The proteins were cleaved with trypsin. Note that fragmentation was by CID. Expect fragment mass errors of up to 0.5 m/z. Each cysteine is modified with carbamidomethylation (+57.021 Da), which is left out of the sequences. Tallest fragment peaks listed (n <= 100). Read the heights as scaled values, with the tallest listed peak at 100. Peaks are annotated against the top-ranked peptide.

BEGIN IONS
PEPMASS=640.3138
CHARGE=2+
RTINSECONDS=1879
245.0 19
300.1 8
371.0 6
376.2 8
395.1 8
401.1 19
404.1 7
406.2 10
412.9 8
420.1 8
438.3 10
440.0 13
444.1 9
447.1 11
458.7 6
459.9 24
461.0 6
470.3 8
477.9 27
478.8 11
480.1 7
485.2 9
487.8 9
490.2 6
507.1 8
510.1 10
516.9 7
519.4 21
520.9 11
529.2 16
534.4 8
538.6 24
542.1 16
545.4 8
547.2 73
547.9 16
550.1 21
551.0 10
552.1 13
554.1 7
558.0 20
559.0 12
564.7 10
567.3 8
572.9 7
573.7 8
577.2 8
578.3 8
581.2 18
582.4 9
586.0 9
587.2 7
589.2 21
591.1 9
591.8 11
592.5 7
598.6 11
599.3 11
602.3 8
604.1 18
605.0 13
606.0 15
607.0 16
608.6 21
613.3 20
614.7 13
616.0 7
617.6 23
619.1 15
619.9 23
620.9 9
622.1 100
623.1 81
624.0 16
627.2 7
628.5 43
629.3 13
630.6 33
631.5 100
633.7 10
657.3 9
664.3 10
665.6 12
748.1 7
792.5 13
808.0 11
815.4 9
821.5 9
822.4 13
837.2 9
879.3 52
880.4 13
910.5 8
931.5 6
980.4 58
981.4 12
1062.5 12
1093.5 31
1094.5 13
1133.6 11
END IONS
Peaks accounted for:
m/z 420.1: y4
m/z 664.3: y6
m/z 792.5: y7
m/z 879.3: y8
m/z 980.4: y9
m/z 1093.5: y10
m/z 547.2: y10^2
m/z 300.1: b3
m/z 401.1: b4
m/z 931.5: b9
m/z 1062.5: b10
m/z 1133.6: b11
m/z 470.3: b5-H2O
m/z 599.3: b6-NH3
m/z 631.5: prec-H2O^2
m/z 880.4: y8 isotope
m/z 981.4: y9 isotope
m/z 1094.5: y10 isotope
Top candidate: SVITSQDEAMAK [very strong, 99%]
Molecular formula: C52H90N14O21S | Calculated monoisotopic mass: 1278.6126 Da | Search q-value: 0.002 | Order taken from the database: S1-V2, D7-E8